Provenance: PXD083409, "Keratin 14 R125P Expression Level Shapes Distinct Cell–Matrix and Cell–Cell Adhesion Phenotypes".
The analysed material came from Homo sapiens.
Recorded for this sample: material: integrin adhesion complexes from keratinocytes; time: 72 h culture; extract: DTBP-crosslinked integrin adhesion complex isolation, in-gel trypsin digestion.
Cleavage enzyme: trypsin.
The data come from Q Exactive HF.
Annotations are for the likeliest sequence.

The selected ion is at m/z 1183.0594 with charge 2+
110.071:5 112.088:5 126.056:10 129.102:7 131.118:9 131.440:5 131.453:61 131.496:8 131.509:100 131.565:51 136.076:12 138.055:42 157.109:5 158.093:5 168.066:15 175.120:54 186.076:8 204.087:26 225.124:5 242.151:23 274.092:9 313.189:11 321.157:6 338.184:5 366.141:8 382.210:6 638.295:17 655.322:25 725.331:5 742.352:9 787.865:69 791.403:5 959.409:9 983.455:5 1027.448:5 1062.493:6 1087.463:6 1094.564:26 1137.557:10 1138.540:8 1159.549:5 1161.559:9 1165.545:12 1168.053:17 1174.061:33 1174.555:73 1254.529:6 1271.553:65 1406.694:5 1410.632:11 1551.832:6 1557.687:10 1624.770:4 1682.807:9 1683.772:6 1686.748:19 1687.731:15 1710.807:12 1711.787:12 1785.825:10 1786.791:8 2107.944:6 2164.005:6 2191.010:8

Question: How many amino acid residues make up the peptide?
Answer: A total of 20 residues.

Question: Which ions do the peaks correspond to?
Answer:
| m/z | ion |
|---|---|
| 1174.555 | p-NH3++ |
| 787.865 | y13++ |
| 1271.553 | y11 |
| 175.120 | y1 |
| 1174.061 | p-H2O++ |
| 1094.564 | b9 |
| 655.322 | y5 |
| 242.151 | b2 |
| 1686.748 | y14-NH3 |
| 638.295 | y5-NH3 |
| 1710.807 | b15 |
| 136.076 | immonium Y |
| 313.189 | b3 |
| 1410.632 | y12-NH3 |
| 1557.687 | y13-NH3 |
| 1785.825 | y15-NH3 |
| 1682.807 | a15 |
| 742.352 | y6 |
| 959.409 | y8 |
| 2191.010 | b19 |
| 382.210 | b4-H2O |
| 1254.529 | y11-NH3 |
| 1062.493 | y18++ |
| 321.157 | y2-NH3 |
| 1087.463 | y9 |
| 158.093 | y1-NH3 |
| 225.124 | b2-NH3 |
| 1406.694 | b12 |
| 725.331 | y6-NH3 |
| 338.184 | y2 |
| 157.109 | y1-H2O |
| 112.088 | immonium R-NH3 |
| 983.455 | y16++ |
| 791.403 | b7 |

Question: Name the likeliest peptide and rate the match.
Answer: LQASYVEFRPSQGC(+57.02)SPGYYR
Match confidence: 99%

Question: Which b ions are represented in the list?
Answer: b2, b3, b7, b9, b12, b15 and b19.

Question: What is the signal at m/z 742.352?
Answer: mz=742.352; ion=y6; description=the last 6 residues (SPGYYR), charge 1+